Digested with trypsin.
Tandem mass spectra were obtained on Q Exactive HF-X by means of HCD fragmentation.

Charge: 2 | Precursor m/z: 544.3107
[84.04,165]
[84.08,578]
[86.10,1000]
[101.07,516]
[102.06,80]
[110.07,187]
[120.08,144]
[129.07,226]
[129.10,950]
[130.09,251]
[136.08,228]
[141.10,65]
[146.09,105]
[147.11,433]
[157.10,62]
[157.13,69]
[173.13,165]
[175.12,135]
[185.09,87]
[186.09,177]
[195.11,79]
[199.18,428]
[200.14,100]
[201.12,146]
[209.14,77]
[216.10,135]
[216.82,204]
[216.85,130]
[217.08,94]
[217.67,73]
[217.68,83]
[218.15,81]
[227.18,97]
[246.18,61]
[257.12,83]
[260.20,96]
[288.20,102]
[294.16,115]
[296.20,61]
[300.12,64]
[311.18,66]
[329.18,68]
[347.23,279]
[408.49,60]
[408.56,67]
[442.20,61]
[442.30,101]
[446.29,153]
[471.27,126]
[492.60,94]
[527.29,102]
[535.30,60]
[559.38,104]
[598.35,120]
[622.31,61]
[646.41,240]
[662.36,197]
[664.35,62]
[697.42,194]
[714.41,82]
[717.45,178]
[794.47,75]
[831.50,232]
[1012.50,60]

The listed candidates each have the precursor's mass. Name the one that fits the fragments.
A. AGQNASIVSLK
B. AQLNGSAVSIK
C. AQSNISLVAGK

AGQNASIVSLK, option A. b and y ions matched in the spectrum: 11 for A, 4 for B and 1 for C.

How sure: firm, 99%
Peak labels: Q-NH3 immonium (84.04); K-NH3 immonium (84.08); L/I immonium (86.10); a2 (101.07); b2 (129.07); y1-H2O (129.10); y1-NH3 (130.09); y1 (147.11); b3 (257.12); y2 (260.20); y3 (347.23); b5 (442.20); y4 (446.29); y9-H2O^2 (471.27); p-H2O^2 (535.30); y5 (559.38); y6 (646.41); y7 (717.45); y8 (831.50)